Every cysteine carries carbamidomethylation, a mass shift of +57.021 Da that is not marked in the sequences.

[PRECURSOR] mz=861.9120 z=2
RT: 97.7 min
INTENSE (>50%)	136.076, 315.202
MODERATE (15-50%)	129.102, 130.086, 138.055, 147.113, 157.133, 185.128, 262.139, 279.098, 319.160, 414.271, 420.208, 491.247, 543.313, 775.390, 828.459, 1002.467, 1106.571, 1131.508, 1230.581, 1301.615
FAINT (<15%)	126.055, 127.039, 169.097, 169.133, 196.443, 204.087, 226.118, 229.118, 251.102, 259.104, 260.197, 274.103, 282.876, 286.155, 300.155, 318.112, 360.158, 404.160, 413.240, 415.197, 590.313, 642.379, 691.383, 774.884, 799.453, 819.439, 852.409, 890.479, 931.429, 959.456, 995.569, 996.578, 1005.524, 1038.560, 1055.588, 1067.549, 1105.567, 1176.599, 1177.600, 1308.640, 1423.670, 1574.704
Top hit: YDNSGMQVWVEVPAK, 0.99
PTMs: none | Elemental formula: C77H115N19O24S | Monoisotopic mass: 1721.8083 Da | Precursor error: +0.7 ppm | Intensity explained: 39% | Cleavages seen: 8 of 14 | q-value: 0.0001 | Measured neutral mass: 1721.809 Da
Peak annotations: y1-18 at 129.102, y1-17 at 130.086, Y immonium at 136.076, y1 at 147.113, a2 at 251.102, NSG internal at 259.104, b2 at 279.098, y3 at 315.202, SGMQ internal at 404.160, y4 at 414.271, WVE internal at 415.197, y5 at 543.313, y6 at 642.379, y7 at 828.459, y9-17 at 1038.560, y9 at 1055.588
Likely also present: LALDMATNAQCASLLK (2+, m/z 860.44): b2 at 185.128, y2 at 260.197, b4 at 413.240, y6 at 691.383, y7 at 819.439, y8 at 890.479, y10 at 1105.567, y11 at 1176.599

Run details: Source organism: Sparus aurata. Experimental condition: material: skin mucus; treatment: hypoxia. Proteolysis: trypsin. The mass spectrometer used for acquisition was Q Exactive.